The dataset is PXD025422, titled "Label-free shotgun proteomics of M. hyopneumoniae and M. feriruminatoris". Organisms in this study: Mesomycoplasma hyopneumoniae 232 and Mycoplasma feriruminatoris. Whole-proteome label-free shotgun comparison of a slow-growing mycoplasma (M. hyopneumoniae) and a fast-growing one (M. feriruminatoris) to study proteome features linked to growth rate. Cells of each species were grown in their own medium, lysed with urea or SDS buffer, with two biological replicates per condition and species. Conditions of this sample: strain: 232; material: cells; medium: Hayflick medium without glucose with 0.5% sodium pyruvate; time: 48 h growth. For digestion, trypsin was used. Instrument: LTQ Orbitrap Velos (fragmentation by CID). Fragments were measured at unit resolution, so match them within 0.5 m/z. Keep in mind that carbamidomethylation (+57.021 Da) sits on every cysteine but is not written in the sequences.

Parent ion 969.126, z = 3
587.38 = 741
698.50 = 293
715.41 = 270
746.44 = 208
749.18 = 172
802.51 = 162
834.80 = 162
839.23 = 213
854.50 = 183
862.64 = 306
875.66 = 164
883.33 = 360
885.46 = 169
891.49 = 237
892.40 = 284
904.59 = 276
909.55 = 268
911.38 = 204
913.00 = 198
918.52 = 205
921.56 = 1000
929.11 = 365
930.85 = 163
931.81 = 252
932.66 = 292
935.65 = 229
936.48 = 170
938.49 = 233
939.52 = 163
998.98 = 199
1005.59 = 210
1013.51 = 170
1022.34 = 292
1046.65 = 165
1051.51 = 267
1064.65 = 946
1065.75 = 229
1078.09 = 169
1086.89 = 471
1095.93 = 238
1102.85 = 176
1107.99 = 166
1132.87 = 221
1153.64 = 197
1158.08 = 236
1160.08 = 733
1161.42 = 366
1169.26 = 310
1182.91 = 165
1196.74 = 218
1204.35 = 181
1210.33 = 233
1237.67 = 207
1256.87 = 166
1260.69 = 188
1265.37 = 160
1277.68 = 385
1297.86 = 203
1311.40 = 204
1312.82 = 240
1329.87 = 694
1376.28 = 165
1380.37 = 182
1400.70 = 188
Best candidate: VMNNTN[Deamidated]AYLTNYEVNVDSFQPLETK
Confidence: very weak, 30%
Alternatives: VMNN[Deamidated]TNAYLTNYEVNVDSFQPLETK - very weak, 30%; VMN[Deamidated]NTNAYLTNYEVNVDSFQPLETK - very weak, 30%
The peaks do not settle the modification site.
Observed mass: 2904.356 Da
Annotated peaks, taking the likeliest candidate:
587.38 = 741 y(5)
698.50 = 293 ?
715.41 = 270 y(6)
746.44 = 208 b(7)
749.18 = 172 ?
802.51 = 162 ?
834.80 = 162 ?
839.23 = 213 ?
854.50 = 183 ?
862.64 = 306 y(7)
875.66 = 164 ?
883.33 = 360 ?
885.46 = 169 ?
891.49 = 237 ?
892.40 = 284 b(8)-NH3 or y(15)(2+)
904.59 = 276 ?
909.55 = 268 b(8)
911.38 = 204 ?
913.00 = 198 ?
918.52 = 205 ?
921.56 = 1000 b(16)(2+)
929.11 = 365 ?
930.85 = 163 ?
931.81 = 252 ?
932.66 = 292 ?
935.65 = 229 ?
936.48 = 170 ?
938.49 = 233 ?
939.52 = 163 ?
998.98 = 199 y(17)(2+)
1005.59 = 210 ?
1013.51 = 170 ?
1022.34 = 292 b(9) or b(18)(2+)
1046.65 = 165 ?
1051.51 = 267 ?
1064.65 = 946 y(9)
1065.75 = 229 y(9)+i
1078.09 = 169 ?
1086.89 = 471 ?
1095.93 = 238 ?
1102.85 = 176 ?
1107.99 = 166 ?
1132.87 = 221 ?
1153.64 = 197 ?
1158.08 = 236 ?
1160.08 = 733 b(20)(2+)
1161.42 = 366 ?
1169.26 = 310 ?
1182.91 = 165 ?
1196.74 = 218 ?
1204.35 = 181 ?
1210.33 = 233 ?
1237.67 = 207 b(11)
1256.87 = 166 ?
1260.69 = 188 y(11)-NH3
1265.37 = 160 b(22)(2+)
1277.68 = 385 y(11)
1297.86 = 203 ?
1311.40 = 204 ?
1312.82 = 240 ?
1329.87 = 694 b(23)(2+)
1376.28 = 165 ?
1380.37 = 182 b(24)(2+)
1400.70 = 188 b(12)